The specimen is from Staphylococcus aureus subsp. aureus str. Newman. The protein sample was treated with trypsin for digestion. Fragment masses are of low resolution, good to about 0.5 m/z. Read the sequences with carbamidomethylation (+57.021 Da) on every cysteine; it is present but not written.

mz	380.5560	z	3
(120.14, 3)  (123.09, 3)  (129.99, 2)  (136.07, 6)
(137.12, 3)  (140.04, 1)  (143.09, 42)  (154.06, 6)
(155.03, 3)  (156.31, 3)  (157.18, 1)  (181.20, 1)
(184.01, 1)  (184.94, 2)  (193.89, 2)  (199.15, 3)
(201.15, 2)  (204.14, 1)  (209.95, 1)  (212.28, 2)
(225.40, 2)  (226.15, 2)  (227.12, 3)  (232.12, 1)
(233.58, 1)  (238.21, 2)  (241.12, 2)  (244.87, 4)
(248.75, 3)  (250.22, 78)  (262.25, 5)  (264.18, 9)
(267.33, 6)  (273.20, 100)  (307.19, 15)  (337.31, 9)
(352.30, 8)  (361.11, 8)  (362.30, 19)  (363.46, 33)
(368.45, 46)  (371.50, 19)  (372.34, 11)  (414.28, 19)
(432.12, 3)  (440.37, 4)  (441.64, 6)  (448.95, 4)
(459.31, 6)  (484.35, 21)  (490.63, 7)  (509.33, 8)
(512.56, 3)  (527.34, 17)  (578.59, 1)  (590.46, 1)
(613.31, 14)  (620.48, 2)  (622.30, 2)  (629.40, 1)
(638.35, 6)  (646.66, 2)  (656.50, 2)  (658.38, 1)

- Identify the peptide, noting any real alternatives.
  1) R(+10.01)LGFELSTAK(+8.01) | 99%

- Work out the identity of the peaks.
  120.14 [immonium F], 262.25 [b2-H2O], 264.18 [y5 2+], 307.19 [b5 2+], 337.31 [b3], 363.46 [b6 2+], 414.28 [y4], 484.35 [b4], 509.33 [y5-H2O], 527.34 [y5], 613.31 [b5], 638.35 [y6-H2O], 656.50 [y6]

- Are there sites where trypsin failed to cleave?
  No site was missed.

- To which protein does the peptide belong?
  6-phosphogluconate dehydrogenase, decarboxylating (NWMN_2201, A0A0H3KID5), residues 247 to 256.

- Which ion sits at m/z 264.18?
  m/z: 264.18 | Ion: y5 2+ | Description: the last 5 residues (LSTAK), charge 2+